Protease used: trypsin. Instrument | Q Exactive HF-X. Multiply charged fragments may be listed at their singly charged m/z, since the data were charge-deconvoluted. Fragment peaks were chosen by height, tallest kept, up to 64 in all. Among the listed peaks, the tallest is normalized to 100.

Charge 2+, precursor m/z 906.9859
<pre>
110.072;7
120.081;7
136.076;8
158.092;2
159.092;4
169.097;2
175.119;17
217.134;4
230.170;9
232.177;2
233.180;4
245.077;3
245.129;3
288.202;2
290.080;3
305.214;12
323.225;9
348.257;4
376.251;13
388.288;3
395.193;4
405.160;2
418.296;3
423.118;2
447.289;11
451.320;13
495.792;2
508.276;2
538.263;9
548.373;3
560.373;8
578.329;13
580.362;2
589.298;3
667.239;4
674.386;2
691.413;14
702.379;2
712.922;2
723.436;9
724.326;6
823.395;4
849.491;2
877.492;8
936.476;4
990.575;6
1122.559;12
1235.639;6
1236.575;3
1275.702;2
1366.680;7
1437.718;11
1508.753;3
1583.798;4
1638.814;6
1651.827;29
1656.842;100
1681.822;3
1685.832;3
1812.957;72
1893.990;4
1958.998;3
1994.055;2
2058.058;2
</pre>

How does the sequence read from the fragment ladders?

Precursor at m/z 906.9859 and 2+, hence neutral mass 1811.957 Da.

Here is the y series, read from the C-terminus and starting from water plus a proton (19.018):
y1 175.119: +156.101 = R
y? 538.263: +363.144 = unidentified residues
y? 724.326: +186.063 = a gap, perhaps W, or A + D, or E + G
y? 823.395: +99.069 = V
y? 936.476: +113.081 = L/I
y? 1122.559: +186.083 = W
y? 1235.639: +113.080 = L/I
y? 1366.680: +131.041 = M
y? 1437.718: +71.038 = A
Delta mass, final y ion to intact peptide (MH+): 375.25 = A with the terminal +304.21

b series from the N-terminal end, starting value H+ (1.007):
b1 376.251: +375.244 = A with the terminal +304.21
b2 447.289: +71.038 = A
b3 578.329: +131.040 = M
b4 691.413: +113.084 = L/I
b5 877.492: +186.079 = W
b6 990.575: +113.083 = L/I
b? 1275.702: +285.127 = a gap, perhaps E + R

The steps fix [TMTpro]-AAMLWLV(186.063 Da)(363.144 Da)R, where a mass stands for residues that they leave open. L stands for leucine or isoleucine, which have the same mass.

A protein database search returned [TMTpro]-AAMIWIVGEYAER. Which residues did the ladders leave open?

The gap of 186.063 is GE, calculated 186.064.
The gap of 363.144 is YAE, calculated 363.143.
Peptide mass: 1811.956 Da (calculated).

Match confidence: 0.99
Labelled peaks:
y1	175.119
y4	538.263
y6	724.326
y7	823.395
y8	936.476
y9	1122.559
y10	1235.639
y11	1366.680
y12	1437.718
b1	376.251
b2	447.289
b3	578.329
b4	691.413
b5	877.492
b6	990.575
b9	1275.702
y1-NH3	158.092
a1	348.257
precursor	1812.957
imm Y	136.076
imm W	159.092
cleaved tag	305.214